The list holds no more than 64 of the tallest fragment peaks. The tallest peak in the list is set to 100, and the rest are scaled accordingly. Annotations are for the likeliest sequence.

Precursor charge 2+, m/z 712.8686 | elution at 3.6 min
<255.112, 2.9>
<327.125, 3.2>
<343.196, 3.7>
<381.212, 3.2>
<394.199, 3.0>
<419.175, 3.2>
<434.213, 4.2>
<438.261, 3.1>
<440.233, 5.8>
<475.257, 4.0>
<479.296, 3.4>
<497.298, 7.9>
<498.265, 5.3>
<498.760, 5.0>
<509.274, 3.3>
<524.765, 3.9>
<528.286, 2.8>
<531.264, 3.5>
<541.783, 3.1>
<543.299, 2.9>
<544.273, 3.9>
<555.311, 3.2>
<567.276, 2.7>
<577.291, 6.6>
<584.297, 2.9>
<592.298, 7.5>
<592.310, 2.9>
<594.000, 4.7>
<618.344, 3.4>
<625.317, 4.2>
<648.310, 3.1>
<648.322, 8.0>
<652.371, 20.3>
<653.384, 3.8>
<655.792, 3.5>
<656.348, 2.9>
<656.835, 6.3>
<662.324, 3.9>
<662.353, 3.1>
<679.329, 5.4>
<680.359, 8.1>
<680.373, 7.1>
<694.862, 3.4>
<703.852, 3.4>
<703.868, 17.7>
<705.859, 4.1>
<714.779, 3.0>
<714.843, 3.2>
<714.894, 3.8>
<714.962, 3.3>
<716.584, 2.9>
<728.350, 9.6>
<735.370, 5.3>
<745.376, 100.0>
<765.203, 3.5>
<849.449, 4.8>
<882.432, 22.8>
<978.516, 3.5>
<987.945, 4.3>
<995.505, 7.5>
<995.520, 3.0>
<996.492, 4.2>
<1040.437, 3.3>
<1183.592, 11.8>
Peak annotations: b3 = 343.196, internal-PAHQ = 434.213, y3 = 440.233, y8^2+ = 498.265, y9^2+ = 541.783, b5 = 543.299, y4 = 577.291, y10^2+ = 592.310, y5 = 648.322, a6 = 652.371, y11^2+ = 656.348, b6-H2O = 662.353, b6 = 680.373, parent-H2O^2+ = 703.868, y6-NH3 = 728.350, y6 = 745.376, y7 = 882.432, y8-NH3 = 978.516, y8 = 995.520, y10 = 1183.592
Best hit: LQTSLHPAHQHR - firm
Modifications: none; Precursor mass error: -14.5 ppm; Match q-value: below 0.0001; Precursor neutral mass: 1423.723 Da; Order taken from the database: Q10-R12

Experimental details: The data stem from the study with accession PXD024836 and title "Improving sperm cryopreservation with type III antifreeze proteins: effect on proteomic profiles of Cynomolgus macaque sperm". The sample: organism: Macaca fascicularis; material: sperm. The protease used was trypsin. Instrument of acquisition: timsTOF Pro.